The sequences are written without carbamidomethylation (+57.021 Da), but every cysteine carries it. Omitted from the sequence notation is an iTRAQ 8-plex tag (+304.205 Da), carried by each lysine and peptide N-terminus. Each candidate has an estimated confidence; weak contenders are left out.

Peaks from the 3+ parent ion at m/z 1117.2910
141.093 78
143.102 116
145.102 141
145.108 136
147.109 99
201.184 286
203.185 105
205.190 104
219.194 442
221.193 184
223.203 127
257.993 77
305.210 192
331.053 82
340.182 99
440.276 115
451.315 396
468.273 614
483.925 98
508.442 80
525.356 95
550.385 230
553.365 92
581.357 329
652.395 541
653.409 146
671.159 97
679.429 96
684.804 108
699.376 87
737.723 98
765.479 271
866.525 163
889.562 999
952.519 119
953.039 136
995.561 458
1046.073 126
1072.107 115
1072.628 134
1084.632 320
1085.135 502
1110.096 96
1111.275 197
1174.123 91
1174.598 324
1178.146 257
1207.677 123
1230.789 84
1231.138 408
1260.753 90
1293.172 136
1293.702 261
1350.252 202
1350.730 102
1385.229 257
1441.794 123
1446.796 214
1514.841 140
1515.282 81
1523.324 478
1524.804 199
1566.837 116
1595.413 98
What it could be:
1. YLALTEPDTYKGEEEIPLQ(deam)VK, 99%
Formula: C132[13C]21H245N32[15N]3O47 | Matched intensity: 52% | Bonds covered: 14 of 20 | Taxon: Phaeodactylum tricornutum
Explained peaks: y1 = 451.315, y2 = 550.385, y3 = 679.429, y5 = 889.562, y10 = 1446.796, y13++ = 1072.107, y15++ = 1178.146, y17++ = 1293.172, y19++ = 1385.229, y20++ = 1441.794, b1 = 468.273, b2 = 581.357, b3 = 652.395, b4 = 765.479, b5 = 866.525, b6 = 995.561, b11++ = 952.519, b14++ = 1110.096, b15++ = 1174.598, b16++ = 1231.138, a1 = 440.276, a2 = 553.365, prec-H2O+++ = 1111.275, intact tag = 305.210

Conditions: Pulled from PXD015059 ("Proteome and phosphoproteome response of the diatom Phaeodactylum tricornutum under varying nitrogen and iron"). Taxon: Phaeodactylum tricornutum. Sample conditions: material: cells. Protein digestion was performed with trypsin. Measurements were performed with LTQ Orbitrap Velos as the instrument.